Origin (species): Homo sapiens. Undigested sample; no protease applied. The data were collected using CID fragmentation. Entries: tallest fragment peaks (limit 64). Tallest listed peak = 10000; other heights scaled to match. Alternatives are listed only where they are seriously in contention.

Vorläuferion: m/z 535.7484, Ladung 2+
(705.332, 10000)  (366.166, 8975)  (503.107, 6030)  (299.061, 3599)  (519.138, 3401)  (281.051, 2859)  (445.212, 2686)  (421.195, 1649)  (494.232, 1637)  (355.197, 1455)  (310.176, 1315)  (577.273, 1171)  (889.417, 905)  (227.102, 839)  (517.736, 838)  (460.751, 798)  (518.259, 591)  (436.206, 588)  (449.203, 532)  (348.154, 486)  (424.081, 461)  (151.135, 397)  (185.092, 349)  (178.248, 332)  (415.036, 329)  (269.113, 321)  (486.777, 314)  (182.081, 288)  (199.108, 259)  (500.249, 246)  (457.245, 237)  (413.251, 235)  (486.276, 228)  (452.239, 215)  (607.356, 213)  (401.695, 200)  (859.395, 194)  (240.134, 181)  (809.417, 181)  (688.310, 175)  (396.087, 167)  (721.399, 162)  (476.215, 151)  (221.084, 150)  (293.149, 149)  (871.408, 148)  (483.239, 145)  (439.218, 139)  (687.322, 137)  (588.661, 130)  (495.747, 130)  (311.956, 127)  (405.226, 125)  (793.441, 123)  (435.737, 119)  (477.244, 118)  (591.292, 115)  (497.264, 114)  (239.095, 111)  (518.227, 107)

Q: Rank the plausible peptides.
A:
* NPHEVQPSY (near certain)

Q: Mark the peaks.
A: 182.081 (y1), 185.092 (int. PS), 269.113 (y2), 348.154 (y3-H2O), 366.166 (y3), 401.695 (b7^2+), 421.195 (y7-H2O^2+), 436.206 (b8-H2O^2+), 445.212 (b8^2+), 476.215 (y4-H2O), 494.232 (int. HEVQ), 577.273 (b5), 591.292 (int. PHEVQ), 687.322 (b6-H2O), 688.310 (b6-NH3), 705.332 (b6), 859.395 (y7), 871.408 (b8-H2O), 889.417 (b8)

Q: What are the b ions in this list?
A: b5, b6, b7 and b8.